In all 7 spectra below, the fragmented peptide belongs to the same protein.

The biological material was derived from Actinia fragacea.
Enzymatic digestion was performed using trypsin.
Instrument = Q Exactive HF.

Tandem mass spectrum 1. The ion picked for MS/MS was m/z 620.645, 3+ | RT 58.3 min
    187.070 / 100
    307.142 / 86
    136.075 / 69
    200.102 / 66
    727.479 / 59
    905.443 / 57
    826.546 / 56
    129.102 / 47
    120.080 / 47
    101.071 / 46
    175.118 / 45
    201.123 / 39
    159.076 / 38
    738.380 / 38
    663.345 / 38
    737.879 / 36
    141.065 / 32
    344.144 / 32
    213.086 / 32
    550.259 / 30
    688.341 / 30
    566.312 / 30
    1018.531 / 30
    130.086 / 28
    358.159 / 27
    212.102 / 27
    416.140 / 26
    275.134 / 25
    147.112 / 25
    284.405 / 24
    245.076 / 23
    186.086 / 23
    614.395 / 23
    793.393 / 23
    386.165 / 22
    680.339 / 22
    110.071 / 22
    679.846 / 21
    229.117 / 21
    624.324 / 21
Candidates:
- ADAQVEDLLNQLKDC(+57.02)K, 0.99
Matched peaks: imm Q at 101.071; y1-H2O at 129.102; y1-NH3 at 130.086; y1 at 147.112; a2 at 159.076; b2 at 187.070; internal-AQ at 200.102; internal-VE-CO at 201.123; internal-VE at 229.117; internal-ED at 245.076; y2 at 307.142; internal-VED at 344.144; internal-EDL at 358.159; b4 at 386.165; y4 at 550.259; y9^2 at 566.312; y5 at 663.345; y11^2 at 688.341; y12^2 at 737.879; y12^2 M+1 at 738.380; y13-NH3^2 at 793.393; y7 at 905.443; y8 at 1018.531
Probably mixed in: DDGQVILNVIR, 2+, precursor 621.35. Ions: y1 at 175.118; b4 at 416.140; y5 at 614.395; y6 at 727.479; y7 at 826.546

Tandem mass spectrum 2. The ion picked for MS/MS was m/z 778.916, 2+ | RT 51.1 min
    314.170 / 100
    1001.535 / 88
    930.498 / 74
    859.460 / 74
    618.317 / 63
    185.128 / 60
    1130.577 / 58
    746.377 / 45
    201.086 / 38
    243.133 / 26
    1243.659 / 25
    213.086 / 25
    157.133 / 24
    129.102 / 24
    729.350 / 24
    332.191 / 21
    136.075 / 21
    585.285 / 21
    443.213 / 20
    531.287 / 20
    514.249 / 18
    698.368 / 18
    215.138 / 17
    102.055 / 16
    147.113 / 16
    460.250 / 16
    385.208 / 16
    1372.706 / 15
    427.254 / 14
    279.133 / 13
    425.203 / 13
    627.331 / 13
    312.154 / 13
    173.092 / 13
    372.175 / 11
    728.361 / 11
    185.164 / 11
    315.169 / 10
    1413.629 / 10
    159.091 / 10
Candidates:
- IAELEAALQSAQNAK, 0.99
Matched peaks: imm E at 102.055; y1-H2O at 129.102; y1 at 147.113; a2 at 157.133; internal-AE-CO at 173.092; b2 at 185.128; internal-AE at 201.086; internal-EL-CO at 215.138; internal-EL at 243.133; b3 at 314.170; y3-NH3 at 315.169; y3 at 332.191; internal-ELE at 372.175; internal-LEAA at 385.208; b4 at 427.254; internal-AELE at 443.213; y4 at 460.250; y5 at 531.287; y6 at 618.317; b6 at 627.331; b7 at 698.368; y7-H2O at 728.361; y7-NH3 at 729.350; y7 at 746.377; y8 at 859.460; y9 at 930.498; y10 at 1001.535; y11 at 1130.577; y12 at 1243.659; y13 at 1372.706

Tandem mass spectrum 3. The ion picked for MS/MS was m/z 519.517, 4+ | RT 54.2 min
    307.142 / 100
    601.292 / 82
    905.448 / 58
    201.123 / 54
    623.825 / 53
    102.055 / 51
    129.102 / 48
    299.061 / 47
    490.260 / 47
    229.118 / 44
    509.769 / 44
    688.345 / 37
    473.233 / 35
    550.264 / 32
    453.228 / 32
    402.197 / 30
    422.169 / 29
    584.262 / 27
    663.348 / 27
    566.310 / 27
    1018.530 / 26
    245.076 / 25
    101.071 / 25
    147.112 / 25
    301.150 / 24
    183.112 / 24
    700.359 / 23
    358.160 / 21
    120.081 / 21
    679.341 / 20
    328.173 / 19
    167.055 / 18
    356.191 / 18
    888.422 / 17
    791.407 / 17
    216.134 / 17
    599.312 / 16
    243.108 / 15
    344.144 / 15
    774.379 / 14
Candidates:
- SKADAQVEDLLNQLKDC(+57.02)K, 0.99
Matched peaks: imm Q at 101.071; imm E at 102.055; y1-H2O at 129.102; y1 at 147.112; internal-VE-CO at 201.123; b2 at 216.134; internal-VE at 229.118; internal-NQ at 243.108; internal-ED at 245.076; b6^2 at 301.150; y2 at 307.142; internal-VED at 344.144; internal-LNQ at 356.191; internal-EDL at 358.160; b4 at 402.197; y3 at 422.169; y7^2 at 453.228; b5 at 473.233; y8^2 at 509.769; y4 at 550.264; y9^2 at 566.310; b6-NH3 at 584.262; b6 at 601.292; y10^2 at 623.825; y5 at 663.348; y11-H2O^2 at 679.341; y11^2 at 688.345; b7 at 700.359; y6-NH3 at 774.379; y6 at 791.407; y7-NH3 at 888.422; y7 at 905.448; y8 at 1018.530

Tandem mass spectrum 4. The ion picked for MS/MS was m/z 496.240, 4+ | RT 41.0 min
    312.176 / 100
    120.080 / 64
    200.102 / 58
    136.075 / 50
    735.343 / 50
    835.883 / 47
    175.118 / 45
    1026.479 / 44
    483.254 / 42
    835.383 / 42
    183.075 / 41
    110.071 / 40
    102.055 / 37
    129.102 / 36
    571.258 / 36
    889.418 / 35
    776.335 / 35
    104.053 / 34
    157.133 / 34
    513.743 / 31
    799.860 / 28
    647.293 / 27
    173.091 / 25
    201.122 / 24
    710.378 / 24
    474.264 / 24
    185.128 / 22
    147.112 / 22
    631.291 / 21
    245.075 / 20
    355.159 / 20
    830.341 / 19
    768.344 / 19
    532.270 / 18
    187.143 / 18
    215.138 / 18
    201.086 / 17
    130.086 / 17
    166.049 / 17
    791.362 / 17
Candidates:
- AQIAEDEAKHLEDEVER, 0.99
Matched peaks: imm E at 102.055; imm H at 110.071; y1 at 175.118; b2-NH3 at 183.075; b2 at 200.102; y8^2 at 513.743; y4 at 532.270; y5 at 647.293; y12^2 at 735.343; y6 at 776.335; y13^2 at 799.860; y14^2 at 835.383; y14^2 M+1 at 835.883; y7 at 889.418; y8 at 1026.479

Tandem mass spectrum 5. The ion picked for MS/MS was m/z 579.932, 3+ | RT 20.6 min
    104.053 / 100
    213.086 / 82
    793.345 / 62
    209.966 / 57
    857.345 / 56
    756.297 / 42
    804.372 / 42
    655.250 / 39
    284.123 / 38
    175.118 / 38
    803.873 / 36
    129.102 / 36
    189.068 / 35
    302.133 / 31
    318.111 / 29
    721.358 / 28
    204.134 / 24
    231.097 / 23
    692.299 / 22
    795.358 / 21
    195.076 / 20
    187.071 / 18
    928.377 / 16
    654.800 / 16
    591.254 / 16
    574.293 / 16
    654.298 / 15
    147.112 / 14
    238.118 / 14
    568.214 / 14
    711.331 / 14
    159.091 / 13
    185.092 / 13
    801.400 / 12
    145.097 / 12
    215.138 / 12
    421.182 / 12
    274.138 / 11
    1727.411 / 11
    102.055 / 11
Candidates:
- MGEIDNDNKFNQQGK, 0.99
Matched peaks: imm E at 102.055; imm M at 104.053; y1-H2O at 129.102; y1 at 147.112; b2 at 189.068; y2 at 204.134; b3 at 318.111; y5 at 574.293; y11^2 at 654.298; y11^2 M+1 at 654.800; y6 at 721.358; y14-NH3^2 at 795.358; y14^2 at 803.873; y14^2 M+1 at 804.372

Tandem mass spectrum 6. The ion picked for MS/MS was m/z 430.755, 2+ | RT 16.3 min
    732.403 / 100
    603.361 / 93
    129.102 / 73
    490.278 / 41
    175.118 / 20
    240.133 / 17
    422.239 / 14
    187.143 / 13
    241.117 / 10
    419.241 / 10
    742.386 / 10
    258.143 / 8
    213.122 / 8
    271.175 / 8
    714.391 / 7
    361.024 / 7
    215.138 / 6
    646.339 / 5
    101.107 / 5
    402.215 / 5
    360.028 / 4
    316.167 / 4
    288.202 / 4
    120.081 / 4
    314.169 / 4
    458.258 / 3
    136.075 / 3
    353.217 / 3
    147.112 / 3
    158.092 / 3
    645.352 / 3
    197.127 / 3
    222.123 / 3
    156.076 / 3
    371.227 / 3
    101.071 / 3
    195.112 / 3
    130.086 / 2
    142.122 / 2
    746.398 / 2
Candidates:
- KEIAMLR, 0.99
Matched peaks: a1 at 101.107; y1-NH3 at 158.092; y1 at 175.118; b4-NH3^2 at 213.122; b2-H2O at 240.133; b2-NH3 at 241.117; b2 at 258.143; y2-NH3 at 271.175; y2 at 288.202; internal-EIA at 314.169; internal-IAM at 316.167; b3-H2O at 353.217; b3 at 371.227; y3-NH3 at 402.215; y3 at 419.241; parent-NH3^2 at 422.239; y4 at 490.278; y5 at 603.361; y6-H2O at 714.391; y6 at 732.403

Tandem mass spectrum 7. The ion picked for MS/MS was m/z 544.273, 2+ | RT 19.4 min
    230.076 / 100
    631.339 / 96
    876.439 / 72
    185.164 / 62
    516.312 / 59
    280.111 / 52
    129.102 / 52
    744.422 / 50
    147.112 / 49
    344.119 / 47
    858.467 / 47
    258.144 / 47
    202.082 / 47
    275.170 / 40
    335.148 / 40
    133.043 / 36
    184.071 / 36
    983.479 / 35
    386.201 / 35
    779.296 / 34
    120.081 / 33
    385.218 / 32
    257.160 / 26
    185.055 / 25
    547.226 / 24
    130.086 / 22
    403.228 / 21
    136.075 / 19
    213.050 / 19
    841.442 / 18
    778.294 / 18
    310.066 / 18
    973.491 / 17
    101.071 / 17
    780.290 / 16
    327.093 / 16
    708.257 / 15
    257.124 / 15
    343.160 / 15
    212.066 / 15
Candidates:
- NDNLDLQQK, 0.99
Matched peaks: imm Q at 101.071; y1-H2O at 129.102; y1-NH3 at 130.086; y1 at 147.112; a2 at 202.082; b2-H2O at 212.066; b2-NH3 at 213.050; b2 at 230.076; internal-QQ at 257.124; y2-H2O at 257.160; y2-NH3 at 258.144; y2 at 275.170; b3-NH3 at 327.093; internal-DNL at 343.160; b3 at 344.119; y3-H2O at 385.218; y3-NH3 at 386.201; y3 at 403.228; y4 at 516.312; y5 at 631.339; y6 at 744.422; y7-NH3 at 841.442; y7 at 858.467; y8 at 973.491

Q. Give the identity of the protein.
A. Major antigen-like (LOC116302485, A0A6P8ILG1, Actinia tenebrosa).